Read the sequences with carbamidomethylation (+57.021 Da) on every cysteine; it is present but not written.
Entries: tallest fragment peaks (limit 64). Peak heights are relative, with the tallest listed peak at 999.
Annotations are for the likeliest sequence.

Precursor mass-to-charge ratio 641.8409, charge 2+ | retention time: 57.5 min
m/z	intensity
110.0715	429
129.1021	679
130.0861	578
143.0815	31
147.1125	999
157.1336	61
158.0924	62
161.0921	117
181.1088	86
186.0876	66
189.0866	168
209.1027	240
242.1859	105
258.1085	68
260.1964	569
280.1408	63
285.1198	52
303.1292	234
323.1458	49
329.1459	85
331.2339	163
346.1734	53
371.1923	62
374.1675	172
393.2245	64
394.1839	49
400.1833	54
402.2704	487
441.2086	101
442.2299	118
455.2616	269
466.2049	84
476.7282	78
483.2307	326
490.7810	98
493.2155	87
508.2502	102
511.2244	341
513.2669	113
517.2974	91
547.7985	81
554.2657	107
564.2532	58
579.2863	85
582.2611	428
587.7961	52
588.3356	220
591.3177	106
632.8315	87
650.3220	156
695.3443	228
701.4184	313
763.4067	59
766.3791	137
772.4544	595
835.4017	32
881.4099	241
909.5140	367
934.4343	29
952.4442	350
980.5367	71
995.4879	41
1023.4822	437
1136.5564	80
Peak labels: 110.0715 [Imm-H]; 129.1021 [y1-H2O]; 130.0861 [y1-NH3]; 143.0815 [int. AA]; 147.1125 [y1]; 158.0924 [int. NA-CO]; 161.0921 [a2]; 181.1088 [int. AH-CO]; 186.0876 [int. NA]; 189.0866 [b2]; 209.1027 [int. AH]; 242.1859 [y2-H2O]; 258.1085 [int. ADA]; 260.1964 [y2]; 280.1408 [int. AHA]; 285.1198 [b3-H2O]; 303.1292 [b3]; 323.1458 [int. NAH]; 329.1459 [int. ADAA]; 331.2339 [y3]; 346.1734 [a4]; 371.1923 [int. AIAD]; 374.1675 [b4]; 393.2245 [int. AHAI]; 394.1839 [int. NAHA]; 402.2704 [y4]; 441.2086 [b9++]; 455.2616 [y9++]; 476.7282 [b10++]; 483.2307 [a5]; 490.7810 [y10++]; 493.2155 [b5-H2O]; 511.2244 [b5]; 517.2974 [y5]; 547.7985 [y11++]; 554.2657 [a6]; 564.2532 [b6-H2O]; 582.2611 [b6]; 588.3356 [y6]; 591.3177 [y12++]; 632.8315 [precursor-H2O++]; 695.3443 [b7]; 701.4184 [y7]; 766.3791 [b8]; 772.4544 [y8]; 881.4099 [b9]; 909.5140 [y9]; 934.4343 [b10-H2O]; 952.4442 [b10]; 995.4879 [a11]; 1023.4822 [b11]; 1136.5564 [b12]
Best hit: TSNAHAIADAALK
Confidence: 99%
Modified residues: none
Molecular formula: C54H91N17O19
Theoretical neutral mass: 1281.6677 Da
Precursor error: -0.4 ppm
Share of listed intensity explained: 92%
Bond coverage: 12 of 12
Observed mass: 1281.667 Da
Order not fixed by the main ion series: none

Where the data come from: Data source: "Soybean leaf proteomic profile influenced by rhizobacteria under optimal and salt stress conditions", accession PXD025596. Origin (species): Glycine max. Sample conditions: material: leaf; setting: growth chamber, vermiculite; time: 28 days after planting. Digestion: trypsin. Acquisition instrument: Q Exactive HF.